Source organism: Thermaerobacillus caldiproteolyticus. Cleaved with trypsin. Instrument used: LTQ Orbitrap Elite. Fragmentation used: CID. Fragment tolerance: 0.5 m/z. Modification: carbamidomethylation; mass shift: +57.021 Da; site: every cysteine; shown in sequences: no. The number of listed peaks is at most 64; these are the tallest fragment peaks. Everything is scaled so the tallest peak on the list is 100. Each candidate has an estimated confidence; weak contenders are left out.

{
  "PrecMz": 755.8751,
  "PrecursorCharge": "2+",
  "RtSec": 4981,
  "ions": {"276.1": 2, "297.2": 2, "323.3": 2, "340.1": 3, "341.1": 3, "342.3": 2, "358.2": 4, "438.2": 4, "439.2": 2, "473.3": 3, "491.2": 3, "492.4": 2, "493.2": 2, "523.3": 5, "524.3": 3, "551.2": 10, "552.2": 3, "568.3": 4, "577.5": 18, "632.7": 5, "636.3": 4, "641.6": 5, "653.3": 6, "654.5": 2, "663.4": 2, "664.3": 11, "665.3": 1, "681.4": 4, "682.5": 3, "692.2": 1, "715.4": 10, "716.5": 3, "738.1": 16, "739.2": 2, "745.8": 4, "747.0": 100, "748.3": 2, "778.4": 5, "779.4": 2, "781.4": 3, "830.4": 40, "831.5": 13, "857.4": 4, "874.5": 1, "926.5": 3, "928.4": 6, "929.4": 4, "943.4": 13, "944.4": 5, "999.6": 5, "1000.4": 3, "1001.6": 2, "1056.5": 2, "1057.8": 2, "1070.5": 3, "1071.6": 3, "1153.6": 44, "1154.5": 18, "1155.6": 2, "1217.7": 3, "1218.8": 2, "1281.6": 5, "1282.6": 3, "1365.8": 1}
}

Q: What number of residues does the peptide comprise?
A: A total of 12 residues.

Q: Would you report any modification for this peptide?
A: Negative.

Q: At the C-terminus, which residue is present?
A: Lysine, symbol K.

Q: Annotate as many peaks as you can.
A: 276.1 = y2 +EK, 715.4 = y5 +FYE, 830.4 = y6 +D, 943.4 = y7 +I, 1153.6 = y9 +PL, 577.5 = y9 2+, 1281.6 = y10 +Q, 358.2 = b3 +QTQ, 681.4 = b6 +PLI, 340.1 = b3-H2O, 341.1 = b3-NH3, 438.2 = b4-NH3, 663.4 = b6-H2O, 664.3 = b6-NH3, 778.4 = b7-H2O, 1217.7 = b10-H2O, 551.2 = b5-NH3 or y4-NH3, 747.0 = p-H2O 2+, 665.3 = b6-NH3 iso1, 716.5 = y5 iso1, 831.5 = y6 iso1, 944.4 = y7 iso1, 1154.5 = y9 iso1, 1218.8 = b10-H2O iso1, 1282.6 = y10 iso1

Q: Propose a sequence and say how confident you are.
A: QTQPLIDFYEEK
Estimated confidence: 99%
Not ruled out: none